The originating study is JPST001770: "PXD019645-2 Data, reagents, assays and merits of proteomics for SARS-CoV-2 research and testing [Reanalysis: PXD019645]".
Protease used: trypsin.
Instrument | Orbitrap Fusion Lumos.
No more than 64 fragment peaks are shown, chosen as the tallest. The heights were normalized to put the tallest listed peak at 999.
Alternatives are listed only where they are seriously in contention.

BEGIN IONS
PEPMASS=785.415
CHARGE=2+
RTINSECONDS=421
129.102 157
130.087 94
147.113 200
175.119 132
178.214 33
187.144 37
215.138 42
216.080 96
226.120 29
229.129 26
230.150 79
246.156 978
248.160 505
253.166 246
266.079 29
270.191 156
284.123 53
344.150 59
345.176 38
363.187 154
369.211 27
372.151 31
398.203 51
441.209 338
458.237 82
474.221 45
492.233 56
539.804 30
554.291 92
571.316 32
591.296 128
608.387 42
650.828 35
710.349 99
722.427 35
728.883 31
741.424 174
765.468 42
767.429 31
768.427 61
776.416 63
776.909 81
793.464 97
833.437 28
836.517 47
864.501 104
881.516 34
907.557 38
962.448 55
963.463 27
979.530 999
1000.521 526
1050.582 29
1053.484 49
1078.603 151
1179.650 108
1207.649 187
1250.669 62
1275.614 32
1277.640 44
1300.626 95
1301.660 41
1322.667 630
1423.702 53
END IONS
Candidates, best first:
- LRPGALGGAADVEDTK | almost certain, 99%
Calculated monoisotopic mass: 1568.8158 Da
Share of listed intensity explained: 58%
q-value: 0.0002
Neutral mass: 1568.815 Da
Order not fixed by the main ion series: P3-L6
Identified fragments: 147.11 (y1); 248.16 (y2); 363.19 (y3); 492.23 (y4); 591.30 (y5); 962.45 (y10); 1300.63 (y14); 650.83 (y14++); 728.88 (y15++); 270.19 (b2); 608.39 (b6); 722.43 (b8); 793.46 (b9); 864.50 (b10); 979.53 (b11); 1078.60 (b12); 539.80 (b12++); 1207.65 (b13); 1322.67 (b14); 1423.70 (b15); 129.10 (y1-H2O); 130.09 (y1-NH3); 230.15 (y2-H2O); 345.18 (y3-H2O); 474.22 (y4-H2O); 253.17 (b2-NH3); 765.47 (a9); 1179.65 (a13); 776.42 (precursor-H2O++); 776.91 (precursor-NH3++); 226.12 (PGA internal)